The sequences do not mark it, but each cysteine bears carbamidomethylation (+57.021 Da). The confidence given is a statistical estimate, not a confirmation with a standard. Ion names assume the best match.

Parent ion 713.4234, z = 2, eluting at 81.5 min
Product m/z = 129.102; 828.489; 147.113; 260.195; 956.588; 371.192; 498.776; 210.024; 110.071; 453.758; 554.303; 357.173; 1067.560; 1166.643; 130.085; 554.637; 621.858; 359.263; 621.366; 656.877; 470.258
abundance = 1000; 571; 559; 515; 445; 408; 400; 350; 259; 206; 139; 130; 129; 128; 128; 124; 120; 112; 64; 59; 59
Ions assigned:
147.11  y1 +K
260.20  y2 +L
359.26  y3 +V
828.49  y9
956.59  y10 +K
621.37  y13^2 +GEV
656.88  y14^2 +A
371.19  b4
470.26  b5 +V
498.78  b11^2
1067.56  b12 +A
1166.64  b13 +V
129.10  y1-18
130.09  y1-17
357.17  internal AGEV
Rank 1: LAGEVKGGANVAVLK
Match confidence: 99%
Molecular formula: C63H112N18O19
Monoisotopic mass: 1424.8351 Da
Intensity explained: 80%
Cleavages seen: 9 of 14
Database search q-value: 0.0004
Protein's organism: Pseudomonas putida
Precursor neutral mass: 1424.832 Da
Order taken from the database: G3-E4, G7-V11

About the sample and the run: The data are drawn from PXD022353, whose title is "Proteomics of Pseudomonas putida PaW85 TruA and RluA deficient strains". The sample originates from Pseudomonas putida KT2440. Recorded for this sample: strain: PaW85 (KT2440 isogenic); material: whole cells; genotype: wild type; medium: M9 glucose + casamino acids; time: mid-log phase. Proteolysis: trypsin. The instrument in this experiment was LTQ Orbitrap XL.